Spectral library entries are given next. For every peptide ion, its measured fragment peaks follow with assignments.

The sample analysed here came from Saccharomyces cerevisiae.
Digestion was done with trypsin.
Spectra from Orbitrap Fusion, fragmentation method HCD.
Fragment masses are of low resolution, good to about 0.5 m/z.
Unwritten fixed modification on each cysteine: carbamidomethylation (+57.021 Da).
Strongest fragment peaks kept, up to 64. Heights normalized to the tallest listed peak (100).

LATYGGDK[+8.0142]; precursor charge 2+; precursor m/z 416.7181
120.11 15
129.06 35
130.00 43
136.07 53 immonium Y
137.06 85 y1-H2O
143.01 23
146.98 22
155.08 55 y1
157.10 100 a2
158.09 16
171.00 11
173.10 15
175.05 39
185.06 73 b2
186.06 16
196.98 10
200.18 11
202.97 12
204.17 12
221.07 12
226.09 12
234.07 19
235.01 10
237.07 47
238.04 19
242.07 33
249.04 15
251.12 11
252.10 14 y2-H2O
256.14 25
258.09 11 a3
264.99 19
268.14 19 b3-H2O
270.03 25 y2
282.03 13
284.13 14
291.19 18
311.18 13
317.25 11
326.06 13
327.18 29 y3
339.13 11
344.03 13
345.02 29
362.60 15
384.17 68 y4
385.07 21 y4 isotope
393.20 21
396.21 28
398.27 14
399.20 13
407.28 11
460.15 45
547.18 47 y5
548.20 14 y5 isotope
566.30 27
606.38 11
630.35 18
648.29 63 y6
649.20 21 y6 isotope
658.26 15
701.28 27 y7-H2O
719.35 41 y7
720.36 24 y7 isotope
Est. probability: 99%

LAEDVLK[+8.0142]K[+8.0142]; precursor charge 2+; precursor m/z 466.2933
120.06 7
136.10 19
137.12 59 y1-H2O
155.10 22 y1
157.07 100 a2
158.02 18
159.05 7
173.05 7
175.01 5
185.11 76 b2
186.07 14
187.08 6
194.99 5
201.05 9
215.05 6
233.18 6
245.07 8
248.09 5
250.14 21
261.03 5
273.15 10 y2-H2O
283.11 5
290.24 6
291.21 34 y2
314.07 5 b3
316.06 16
326.11 5
344.12 20
345.08 7
365.08 15
365.75 6
373.36 6
374.35 9 y6^2+
387.20 7 y3-NH3
404.26 18 y3
409.62 24
410.28 10
415.10 14
416.20 5
429.14 12 b4
430.17 5 b4 isotope
433.06 6
457.16 10 precursor-H2O^2+
457.89 9
472.20 5
483.19 5
500.21 10 a5
503.30 23 y4
528.20 9 b5
529.19 7
618.41 30 y5
619.32 9 y5 isotope
620.15 6
665.24 6
670.35 7
729.42 16 y6-H2O
730.42 8
746.56 11
747.45 86 y6
748.41 36 y6 isotope
800.38 6 y7-H2O
817.43 13
818.47 92 y7
819.47 44 y7 isotope
Est. probability: 99%